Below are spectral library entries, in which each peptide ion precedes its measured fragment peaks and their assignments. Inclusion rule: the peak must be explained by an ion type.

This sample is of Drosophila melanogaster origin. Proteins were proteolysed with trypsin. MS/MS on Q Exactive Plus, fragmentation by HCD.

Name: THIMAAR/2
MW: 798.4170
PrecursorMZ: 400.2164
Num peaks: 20
74.061 48 a1
86.097 215 Imm-L/I
110.072 221 Imm-H
112.087 25 Imm-R-NH3
158.093 27 y1-NH3
175.119 194 y1
211.119 128 a2
221.104 65 b2-H2O
223.156 59 internal HI-CO
229.130 33 y2-NH3
239.114 999 b2
246.157 49 y2
251.150 56 internal HI
300.168 30 y3-NH3
317.193 59 y3
349.693 528 y6++
352.198 192 b3
391.211 29 precursor-H2O++
448.234 506 y4
561.318 865 y5
Posterior probability: 99%

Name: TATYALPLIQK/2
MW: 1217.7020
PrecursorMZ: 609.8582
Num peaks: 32
86.097 999 Imm-L/I
101.072 89 Imm-Q
129.103 145 y1-H2O
130.086 64 y1-NH3
136.076 270 Imm-Y
145.097 459 a2
147.113 124 y1
173.092 587 b2
183.149 649 internal LP-CO
185.128 87 internal AL
211.144 467 internal LP
237.124 400 internal TY-CO
256.129 199 b3-H2O
258.145 78 y2-NH3
265.118 195 internal TY
274.140 220 b3
275.171 145 y2
318.145 101 internal ATY-H2O
336.156 168 internal ATY
388.256 87 y3
419.192 90 b4-H2O
490.230 81 b5-H2O
514.812 104 y9-H2O++
550.329 65 y10-H2O++
550.831 76 y10-H2O++ isotope
598.393 793 y5
600.853 71 precursor-H2O++
603.313 71 b6-H2O
711.477 356 y6
782.514 646 y7
945.578 299 y8
1046.624 237 y9
Posterior probability: 99%

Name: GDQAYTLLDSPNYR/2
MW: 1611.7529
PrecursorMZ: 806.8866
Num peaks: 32
136.076 250 Imm-Y
173.056 106 b2
175.119 135 y1
185.093 76 internal SP
200.103 77 internal QA
244.093 61 internal DQ
283.105 56 b3-H2O
301.114 530 b3
344.157 106 a4
354.141 83 b4-H2O
372.152 500 b4
507.220 105 a5
518.187 64 b5-NH3
535.215 171 b5
549.279 377 y4
618.253 112 b6-H2O
636.263 104 b6
636.310 999 y5
711.855 58 y12-H2O++
731.337 170 b7-H2O
733.330 54 y6-H2O
749.346 114 b7
751.338 900 y6
797.881 90 precursor-H2O++
844.418 70 b8-H2O
862.431 80 b8
864.422 849 y7
977.507 590 y8
1078.554 969 y9
1223.610 68 y10-H2O
1241.617 630 y10
1312.655 237 y11
Posterior probability: 99%

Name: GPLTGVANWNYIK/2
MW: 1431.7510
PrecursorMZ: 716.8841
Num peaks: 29
127.087 439 a2
129.103 305 y1-H2O
130.087 149 y1-NH3
136.076 448 Imm-Y
143.118 88 internal VA-CO
147.113 371 y1
155.082 999 b2
159.092 121 Imm-W
171.113 100 internal VA
187.144 101 internal LT-CO
215.139 180 internal LT
228.134 85 internal GVA
240.171 180 a3
260.197 119 y2
268.166 350 b3
272.160 133 internal LTG
341.219 116 a4
351.203 137 b4-H2O
369.214 244 b4
423.261 110 y3
507.293 140 b6-H2O
525.304 86 b6
537.304 98 y4
837.425 189 y6
908.463 534 y7
1007.533 155 y8
1064.554 581 y9
1165.601 535 y10
1278.685 100 y11
Posterior probability: 99%